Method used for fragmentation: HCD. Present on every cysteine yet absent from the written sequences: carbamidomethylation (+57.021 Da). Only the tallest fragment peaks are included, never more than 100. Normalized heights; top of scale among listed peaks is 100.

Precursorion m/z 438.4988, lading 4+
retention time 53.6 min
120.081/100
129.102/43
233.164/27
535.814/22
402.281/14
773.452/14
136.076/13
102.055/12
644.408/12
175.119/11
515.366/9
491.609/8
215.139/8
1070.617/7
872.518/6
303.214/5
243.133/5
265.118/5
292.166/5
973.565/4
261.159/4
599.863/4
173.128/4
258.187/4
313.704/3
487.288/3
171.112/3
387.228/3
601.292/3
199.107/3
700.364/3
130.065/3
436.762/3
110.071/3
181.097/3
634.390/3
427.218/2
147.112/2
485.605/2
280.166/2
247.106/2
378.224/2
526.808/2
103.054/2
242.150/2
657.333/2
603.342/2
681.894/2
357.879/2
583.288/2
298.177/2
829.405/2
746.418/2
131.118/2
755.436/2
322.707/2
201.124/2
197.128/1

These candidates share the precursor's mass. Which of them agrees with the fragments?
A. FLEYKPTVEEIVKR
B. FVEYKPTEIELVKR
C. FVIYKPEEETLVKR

A, i.e. FLEYKPTVEEIVKR. Matched b and y fragment ions: 17 for A, 7 for B and 6 for C.

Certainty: high
What each peak is: 175.119 -> y1; 303.214 -> y2; 402.281 -> y3; 515.366 -> y4; 258.187 -> y4++; 644.408 -> y5; 322.707 -> y5++; 773.452 -> y6; 387.228 -> y6++; 872.518 -> y7; 436.762 -> y7++; 973.565 -> y8; 487.288 -> y8++; 1070.617 -> y9; 535.814 -> y9++; 599.863 -> y10++; 261.159 -> b2; 313.704 -> y5-H2O++; 755.436 -> y6-H2O; 378.224 -> y6-H2O++; 526.808 -> y9-H2O++; 233.164 -> a2; 171.112 -> int. PT-CO; 173.128 -> int. TV-CO; 181.097 -> int. PT-H2O; 199.107 -> int. PT; 201.124 -> int. TV; 215.139 -> int. LE-CO; 243.133 -> int. LE; 280.166 -> int. PTV-H2O; 292.166 -> int. YK; 298.177 -> int. PTV; 427.218 -> int. PTVE; 102.055 -> immonium E; 120.081 -> immonium F; 136.076 -> immonium Y